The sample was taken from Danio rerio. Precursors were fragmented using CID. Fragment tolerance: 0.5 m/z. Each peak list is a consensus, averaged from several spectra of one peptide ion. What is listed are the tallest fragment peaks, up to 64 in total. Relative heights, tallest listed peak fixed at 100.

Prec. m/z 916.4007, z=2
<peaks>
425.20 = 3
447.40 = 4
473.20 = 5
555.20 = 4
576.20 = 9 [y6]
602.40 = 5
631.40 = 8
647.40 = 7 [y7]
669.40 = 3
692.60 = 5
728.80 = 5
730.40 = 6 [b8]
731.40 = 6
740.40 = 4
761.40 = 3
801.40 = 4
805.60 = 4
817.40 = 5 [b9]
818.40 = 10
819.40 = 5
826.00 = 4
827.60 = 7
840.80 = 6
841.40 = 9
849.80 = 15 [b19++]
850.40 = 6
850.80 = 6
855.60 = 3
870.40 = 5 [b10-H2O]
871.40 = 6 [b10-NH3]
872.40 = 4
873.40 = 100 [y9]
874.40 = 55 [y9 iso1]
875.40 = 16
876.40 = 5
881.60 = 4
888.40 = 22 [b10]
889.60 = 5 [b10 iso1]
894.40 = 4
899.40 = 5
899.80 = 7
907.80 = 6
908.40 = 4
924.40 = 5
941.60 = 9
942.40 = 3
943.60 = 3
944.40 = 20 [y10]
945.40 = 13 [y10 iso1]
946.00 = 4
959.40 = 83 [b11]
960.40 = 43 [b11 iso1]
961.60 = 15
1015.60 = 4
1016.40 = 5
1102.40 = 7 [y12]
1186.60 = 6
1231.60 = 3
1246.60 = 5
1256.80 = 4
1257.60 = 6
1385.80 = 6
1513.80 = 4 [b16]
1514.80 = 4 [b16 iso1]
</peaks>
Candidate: AADASADKSAAPEAEQGGAD - confident
Modified residues: none | Formula: C72H114N22O34 | Backbone bonds with an ion: 8 of 19 | Source protein: Y-box-binding protein 1 (ybx1, B5DE31) | Protein's organism: Danio rerio | Order not fixed by the main ion series: A1-K8, P12-E13, E15-Q16, G17-A19